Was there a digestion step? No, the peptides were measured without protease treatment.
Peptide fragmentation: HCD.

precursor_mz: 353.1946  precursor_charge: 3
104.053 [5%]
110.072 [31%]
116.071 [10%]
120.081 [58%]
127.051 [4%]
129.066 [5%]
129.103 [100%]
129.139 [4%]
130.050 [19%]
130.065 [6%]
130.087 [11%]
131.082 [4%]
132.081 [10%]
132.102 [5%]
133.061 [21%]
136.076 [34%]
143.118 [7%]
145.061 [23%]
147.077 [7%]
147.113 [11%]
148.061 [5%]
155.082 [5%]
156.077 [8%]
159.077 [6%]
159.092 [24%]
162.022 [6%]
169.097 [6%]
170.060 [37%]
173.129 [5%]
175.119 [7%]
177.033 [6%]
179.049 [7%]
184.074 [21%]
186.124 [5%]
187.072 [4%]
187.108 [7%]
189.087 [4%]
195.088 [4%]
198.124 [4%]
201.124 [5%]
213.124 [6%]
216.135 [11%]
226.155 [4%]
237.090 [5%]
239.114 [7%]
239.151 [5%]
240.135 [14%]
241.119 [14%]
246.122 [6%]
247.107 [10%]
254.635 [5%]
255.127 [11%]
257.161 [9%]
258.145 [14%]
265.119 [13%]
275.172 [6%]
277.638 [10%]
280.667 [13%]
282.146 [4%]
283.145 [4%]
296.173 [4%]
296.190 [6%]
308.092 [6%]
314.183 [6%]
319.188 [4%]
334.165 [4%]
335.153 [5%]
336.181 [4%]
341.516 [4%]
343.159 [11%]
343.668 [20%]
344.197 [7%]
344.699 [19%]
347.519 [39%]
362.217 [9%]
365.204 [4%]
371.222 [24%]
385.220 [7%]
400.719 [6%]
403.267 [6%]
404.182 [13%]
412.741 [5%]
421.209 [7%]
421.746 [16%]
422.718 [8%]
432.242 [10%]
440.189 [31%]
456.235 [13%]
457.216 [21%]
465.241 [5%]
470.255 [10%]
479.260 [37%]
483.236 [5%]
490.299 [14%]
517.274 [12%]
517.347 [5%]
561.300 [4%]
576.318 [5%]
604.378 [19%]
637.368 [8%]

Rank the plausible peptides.
#1 KEYFSKQK	0.99

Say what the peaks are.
[(120.081, "imm F"), (129.103, "y1-H2O"), (130.087, "y1-NH3"), (136.076, "imm Y"), (147.113, "y1"), (240.135, "b2-H2O"), (241.119, "b2-NH3"), (257.161, "y2-H2O"), (258.145, "b2"), (275.172, "y2"), (319.188, "y5(2+)"), (347.519, "precursor-NH3(3+)"), (400.719, "y6(2+)"), (403.267, "y3"), (404.182, "b3-NH3"), (421.209, "b3"), (456.235, "b7(2+)"), (465.241, "y7(2+)"), (490.299, "y4"), (637.368, "y5")]

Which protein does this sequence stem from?
Peroxiredoxin-1 (Prdx1, P35700), residues 192 to 199.